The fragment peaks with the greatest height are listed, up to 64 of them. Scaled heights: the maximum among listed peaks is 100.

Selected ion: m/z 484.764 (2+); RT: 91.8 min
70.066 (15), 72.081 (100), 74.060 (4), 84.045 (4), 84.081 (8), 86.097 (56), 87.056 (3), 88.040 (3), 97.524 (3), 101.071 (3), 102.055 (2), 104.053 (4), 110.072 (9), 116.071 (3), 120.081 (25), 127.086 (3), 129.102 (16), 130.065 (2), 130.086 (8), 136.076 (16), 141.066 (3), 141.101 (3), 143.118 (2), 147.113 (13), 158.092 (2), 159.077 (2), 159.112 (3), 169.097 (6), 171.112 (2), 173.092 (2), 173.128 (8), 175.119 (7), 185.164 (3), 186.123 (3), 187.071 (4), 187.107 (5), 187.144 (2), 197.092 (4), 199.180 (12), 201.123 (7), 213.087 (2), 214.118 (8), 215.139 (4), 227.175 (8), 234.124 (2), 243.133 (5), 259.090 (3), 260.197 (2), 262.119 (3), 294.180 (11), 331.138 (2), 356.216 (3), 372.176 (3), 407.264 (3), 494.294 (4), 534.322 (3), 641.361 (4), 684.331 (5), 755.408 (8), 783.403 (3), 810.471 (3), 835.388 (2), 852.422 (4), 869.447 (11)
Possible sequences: {"VNNFSLFK": "99%"}
PTMs: none; Chemical formula: C46H69N11O12; Explained intensity: 63%
Interpreted peaks: 147.113 -> y(1) +K, 294.180 -> y(2) +F, 407.264 -> y(3) +L, 494.294 -> y(4) +S, 641.361 -> y(5) +F, 755.408 -> y(6) +N, 869.447 -> y(7) +N, 214.118 -> b(2) +VN, 129.102 -> y(1)-18, 130.086 -> y(1)-17, 852.422 -> y(7)-17, 197.092 -> b(2)-17, 186.123 -> a(2), 173.128 -> int SL-28, 201.123 -> int SL, 234.124 -> int NF-28, 262.119 -> int NF, 72.081 -> imm(V), 84.081 -> imm(K-17), 86.097 -> imm(L/I), 87.056 -> imm(N), 120.081 -> imm(F)

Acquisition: The origin of the sample is Arabidopsis thaliana. Sample details: material: seedlings; time: 8 days growth, 6 h biotin labelling; medium: liquid medium; extract: streptavidin-purified biotinylated proteins, on-bead trypsin digest. The enzyme used for digestion was trypsin. Instrument: Q Exactive Plus.